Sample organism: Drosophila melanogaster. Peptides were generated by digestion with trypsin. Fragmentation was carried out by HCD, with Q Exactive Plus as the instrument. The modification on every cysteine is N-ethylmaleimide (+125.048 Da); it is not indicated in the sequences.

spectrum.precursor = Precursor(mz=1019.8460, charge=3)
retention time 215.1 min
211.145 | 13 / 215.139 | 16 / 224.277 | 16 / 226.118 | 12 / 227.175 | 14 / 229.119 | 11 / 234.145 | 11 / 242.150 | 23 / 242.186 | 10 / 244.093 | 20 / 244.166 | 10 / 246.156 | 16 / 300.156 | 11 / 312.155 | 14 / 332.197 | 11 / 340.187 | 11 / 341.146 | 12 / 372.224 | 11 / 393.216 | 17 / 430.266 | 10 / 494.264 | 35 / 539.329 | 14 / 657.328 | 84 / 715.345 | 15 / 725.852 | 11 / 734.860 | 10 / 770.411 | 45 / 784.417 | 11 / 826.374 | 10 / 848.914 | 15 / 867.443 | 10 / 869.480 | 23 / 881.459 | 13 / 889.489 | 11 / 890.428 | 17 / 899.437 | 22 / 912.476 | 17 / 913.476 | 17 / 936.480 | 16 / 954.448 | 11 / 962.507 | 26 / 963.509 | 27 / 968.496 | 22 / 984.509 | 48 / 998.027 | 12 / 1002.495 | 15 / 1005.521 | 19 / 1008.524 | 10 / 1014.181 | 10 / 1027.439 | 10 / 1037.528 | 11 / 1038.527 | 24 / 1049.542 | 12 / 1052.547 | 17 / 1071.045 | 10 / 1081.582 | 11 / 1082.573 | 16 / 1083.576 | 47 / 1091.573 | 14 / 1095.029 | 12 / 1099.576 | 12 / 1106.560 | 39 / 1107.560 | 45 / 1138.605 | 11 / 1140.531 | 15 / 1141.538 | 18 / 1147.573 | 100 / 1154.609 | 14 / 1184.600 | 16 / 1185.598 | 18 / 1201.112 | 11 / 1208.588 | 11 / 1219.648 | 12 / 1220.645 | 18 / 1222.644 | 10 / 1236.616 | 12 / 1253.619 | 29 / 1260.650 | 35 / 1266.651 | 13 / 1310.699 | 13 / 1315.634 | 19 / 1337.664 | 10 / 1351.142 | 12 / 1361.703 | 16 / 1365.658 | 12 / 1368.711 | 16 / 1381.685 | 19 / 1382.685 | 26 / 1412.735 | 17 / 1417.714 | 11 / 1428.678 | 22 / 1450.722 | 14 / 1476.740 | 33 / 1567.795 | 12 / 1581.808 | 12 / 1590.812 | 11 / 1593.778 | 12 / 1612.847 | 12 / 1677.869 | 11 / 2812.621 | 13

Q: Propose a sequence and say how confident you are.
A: IKGELGADQCIQSLDTLYDVLYTM[Oxidation]VK 99%

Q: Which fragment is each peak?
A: [(242.150, "internal LGA"), (242.186, "b2"), (244.093, "internal GAD"), (300.156, "internal GEL"), (393.216, "y3"), (430.266, "y4-CH4SO"), (494.264, "y4"), (657.328, "y5"), (725.852, "b13-H2O++"), (734.860, "b13++"), (770.411, "y6"), (784.417, "b8"), (848.914, "b15++"), (869.480, "y7"), (890.428, "b16-H2O++"), (899.437, "b16++"), (912.476, "b9"), (913.476, "b9 isotope"), (984.509, "y8"), (1014.181, "prec-NH3+++"), (1037.528, "b18++"), (1083.576, "y9-CH4SO"), (1095.029, "b19++"), (1140.531, "b10"), (1141.538, "b10 isotope"), (1147.573, "y9"), (1201.112, "b21++"), (1253.619, "b11"), (1260.650, "y10"), (1315.634, "y22++"), (1361.703, "y11"), (1381.685, "b12"), (1382.685, "b12 isotope"), (1412.735, "y12-CH4SO"), (1476.740, "y12"), (1581.808, "b14"), (1612.847, "y14-CH4SO")]

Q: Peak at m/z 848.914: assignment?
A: That's b15++ at m/z 848.914, in other words the first 15 residues (IKGELGADQCIQSLD), charge 2+.

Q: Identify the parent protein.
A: Isoleucine--tRNA ligase, cytoplasmic (IleRS, Q8MSW0), residues 758 to 783.

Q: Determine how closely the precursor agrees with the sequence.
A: Against the calculated m/z of 1019.8435, the error is +2.5 ppm.